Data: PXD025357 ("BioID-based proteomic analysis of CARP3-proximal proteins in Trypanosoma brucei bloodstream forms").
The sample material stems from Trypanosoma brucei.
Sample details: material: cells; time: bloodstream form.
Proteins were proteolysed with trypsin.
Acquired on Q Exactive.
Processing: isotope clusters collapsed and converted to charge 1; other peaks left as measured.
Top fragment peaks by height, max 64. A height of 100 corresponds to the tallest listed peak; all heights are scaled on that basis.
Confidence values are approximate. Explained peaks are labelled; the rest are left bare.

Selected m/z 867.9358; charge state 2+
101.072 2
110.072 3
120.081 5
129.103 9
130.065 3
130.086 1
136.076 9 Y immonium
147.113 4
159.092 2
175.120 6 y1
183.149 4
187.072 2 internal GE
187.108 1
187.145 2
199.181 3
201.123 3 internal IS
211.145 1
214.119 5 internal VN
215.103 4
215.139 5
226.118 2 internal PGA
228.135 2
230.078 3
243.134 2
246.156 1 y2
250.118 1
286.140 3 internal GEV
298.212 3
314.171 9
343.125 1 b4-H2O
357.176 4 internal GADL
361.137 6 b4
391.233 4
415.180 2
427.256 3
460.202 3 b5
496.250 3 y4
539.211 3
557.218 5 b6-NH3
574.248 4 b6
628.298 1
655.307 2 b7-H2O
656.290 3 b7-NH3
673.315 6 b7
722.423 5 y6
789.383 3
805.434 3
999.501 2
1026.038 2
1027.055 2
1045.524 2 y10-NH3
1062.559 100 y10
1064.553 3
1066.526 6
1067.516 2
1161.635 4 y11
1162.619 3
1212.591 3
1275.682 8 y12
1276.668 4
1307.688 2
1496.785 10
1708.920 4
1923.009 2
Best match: SSGEVNVPGADLISYAR
Estimated confidence: very strong
PTMs: none; Formula: C74H119N21O27; Error: -0.8 ppm; Share of listed intensity explained: 59%; From protein: Nitrate reductase, putative (Tb06.4M18.260, Q584V2); Species: Trypanosoma brucei; Residues the ladder does not order: S1-E4, P8-D11, S14-Y15